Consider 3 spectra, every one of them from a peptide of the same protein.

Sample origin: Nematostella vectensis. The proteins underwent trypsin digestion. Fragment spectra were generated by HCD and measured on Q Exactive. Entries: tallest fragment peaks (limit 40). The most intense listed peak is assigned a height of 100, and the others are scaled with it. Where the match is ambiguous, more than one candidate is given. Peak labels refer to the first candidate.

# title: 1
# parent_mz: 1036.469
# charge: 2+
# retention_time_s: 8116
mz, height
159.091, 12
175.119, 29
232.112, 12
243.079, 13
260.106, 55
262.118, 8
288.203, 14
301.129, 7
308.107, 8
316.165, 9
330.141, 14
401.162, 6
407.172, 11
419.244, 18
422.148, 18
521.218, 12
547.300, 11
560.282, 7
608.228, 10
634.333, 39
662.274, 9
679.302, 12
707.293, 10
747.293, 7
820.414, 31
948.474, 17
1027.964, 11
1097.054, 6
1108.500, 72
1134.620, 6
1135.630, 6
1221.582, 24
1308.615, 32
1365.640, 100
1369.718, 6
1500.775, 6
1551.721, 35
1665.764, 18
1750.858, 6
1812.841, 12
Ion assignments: imm. W (159.091), y1 (175.119), a2 (232.112), b2 (260.106), int. FN (262.118), y2 (288.203), int. NW (301.129), int. C[Carbamidomethyl]F (308.107), b3 (407.172), y3 (419.244), int. C[Carbamidomethyl]FN (422.148), b4 (521.218), y4 (547.300), int. C[Carbamidomethyl]FNW (608.228), y5 (634.333), a5 (679.302), b5 (707.293), b6-NH3 (747.293), y6 (820.414), y7 (948.474), p-NH3 2+ (1027.964), y8 (1108.500), y9 (1221.582), y10 (1308.615), y11 (1365.640), y12 (1551.721), y13 (1665.764), y14 (1812.841)
Peptide candidates:
1) VC[Carbamidomethyl]FNWGSIC[Carbamidomethyl]QWSQMIR, probability 99%

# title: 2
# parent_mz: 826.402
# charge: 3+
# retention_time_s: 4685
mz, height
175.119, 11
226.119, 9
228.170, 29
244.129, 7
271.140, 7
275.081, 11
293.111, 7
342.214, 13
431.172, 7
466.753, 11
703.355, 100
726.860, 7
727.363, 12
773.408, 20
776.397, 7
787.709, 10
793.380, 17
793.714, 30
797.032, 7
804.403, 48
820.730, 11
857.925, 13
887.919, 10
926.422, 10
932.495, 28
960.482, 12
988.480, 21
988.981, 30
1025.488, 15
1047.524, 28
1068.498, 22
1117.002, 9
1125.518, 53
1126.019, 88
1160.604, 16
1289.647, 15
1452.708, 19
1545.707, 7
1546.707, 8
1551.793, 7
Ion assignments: y1 (175.119), b2 (228.170), int. DK (244.129), int. NC[Carbamidomethyl] (275.081), int. YE (293.111), b3 (342.214), y8 2+ (466.753), y6 (703.355), y12 2+ (726.860), y13 2+ (776.397), y20 3+ (793.380), y20 3+ isotope (793.714), y7 (804.403), p-NH3 3+ (820.730), y14 2+ (857.925), b15 2+ (887.919), b8 (926.422), y8 (932.495), y17 2+ (988.480), y17 2+ isotope (988.981), b9 (1025.488), y9 (1047.524), y18 2+ (1068.498), y19-NH3 2+ (1117.002), y19 2+ (1125.518), y19 2+ isotope (1126.019), y10 (1160.604), y11 (1289.647), y12 (1452.708), b13 (1545.707), b13 isotope (1546.707), y13 (1551.793)
Peptide candidates:
1) VKNC[Carbamidomethyl]GGFYVYELDKTPAC[Carbamidomethyl]SLR, probability 99%

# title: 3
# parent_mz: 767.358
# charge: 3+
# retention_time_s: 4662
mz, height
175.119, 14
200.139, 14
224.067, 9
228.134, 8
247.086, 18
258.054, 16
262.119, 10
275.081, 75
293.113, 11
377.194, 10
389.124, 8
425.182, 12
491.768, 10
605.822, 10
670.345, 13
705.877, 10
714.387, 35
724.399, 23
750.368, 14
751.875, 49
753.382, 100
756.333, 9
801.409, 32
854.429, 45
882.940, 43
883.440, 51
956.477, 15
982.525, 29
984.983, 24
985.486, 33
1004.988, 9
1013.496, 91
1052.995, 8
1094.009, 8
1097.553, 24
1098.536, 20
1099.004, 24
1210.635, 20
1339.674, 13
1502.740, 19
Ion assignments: y1 (175.119), a2 (247.086), b2-NH3 (258.054), int. GGF (262.119), b2 (275.081), int. YE (293.113), y6 2+ (377.194), b4 (389.124), int. GGFY (425.182), y8 2+ (491.768), y10 2+ (605.822), y11 2+ (670.345), y12 2+ (751.875), y6 (753.382), y13 2+ (801.409), y7 (854.429), y14 2+ (882.940), y14 2+ isotope (883.440), y15 2+ (956.477), y8 (982.525), y16 2+ (984.983), y16 2+ isotope (985.486), y17-NH3 2+ (1004.988), y17 2+ (1013.496), y9 (1097.553), y10 (1210.635), y11 (1339.674), y12 (1502.740)
Peptide candidates:
1) NC[Carbamidomethyl]GGFYVYELDKTPAC[Carbamidomethyl]HLR, probability 99%

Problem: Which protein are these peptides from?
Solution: UMOD/GP2/OIT3-like D8C domain-containing protein (NEMVEDRAFT_v1g242253, A7S1S9).

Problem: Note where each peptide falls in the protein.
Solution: NCGGFYVYELDKTPACHLR (119-137), VCFNWGSICQWSQMIR (248-263), VKNCGGFYVYELDKTPACSLR (264-284).

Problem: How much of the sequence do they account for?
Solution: In residues: 56 of 666, or 8%.